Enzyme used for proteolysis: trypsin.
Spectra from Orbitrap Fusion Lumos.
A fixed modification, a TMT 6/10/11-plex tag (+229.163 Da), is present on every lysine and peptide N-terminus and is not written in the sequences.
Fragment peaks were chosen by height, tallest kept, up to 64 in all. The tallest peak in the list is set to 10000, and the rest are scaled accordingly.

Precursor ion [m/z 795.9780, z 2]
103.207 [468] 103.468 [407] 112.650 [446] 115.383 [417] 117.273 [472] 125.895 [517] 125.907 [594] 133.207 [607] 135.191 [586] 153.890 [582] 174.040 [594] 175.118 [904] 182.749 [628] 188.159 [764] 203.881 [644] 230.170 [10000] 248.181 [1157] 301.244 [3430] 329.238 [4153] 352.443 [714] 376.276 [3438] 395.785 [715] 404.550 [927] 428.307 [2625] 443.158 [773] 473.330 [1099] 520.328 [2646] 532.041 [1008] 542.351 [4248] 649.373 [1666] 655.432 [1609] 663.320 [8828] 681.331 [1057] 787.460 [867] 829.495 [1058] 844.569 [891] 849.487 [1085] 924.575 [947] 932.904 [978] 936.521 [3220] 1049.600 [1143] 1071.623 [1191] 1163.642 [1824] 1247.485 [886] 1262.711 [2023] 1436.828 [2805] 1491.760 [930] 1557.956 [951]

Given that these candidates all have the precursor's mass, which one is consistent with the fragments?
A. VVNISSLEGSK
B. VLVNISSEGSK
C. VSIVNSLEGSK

A, sequence VVNISSLEGSK. Matching the b and y ions to the spectrum gives 14 for A, 8 for B and 8 for C.

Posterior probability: 99%
Fragment ions:
* 230.17 = intact tag
* 301.24 = a_1
* 329.24 = b_1
* 376.28 = y_1
* 428.31 = b_2
* 520.33 = y_3
* 542.35 = b_3
* 649.37 = y_4
* 655.43 = b_4
* 787.46 = precursor-NH3 2+
* 829.50 = b_6
* 849.49 = y_6
* 924.58 = b_7-H2O
* 936.52 = y_7
* 1049.60 = y_8
* 1071.62 = b_8
* 1163.64 = y_9
* 1262.71 = y_10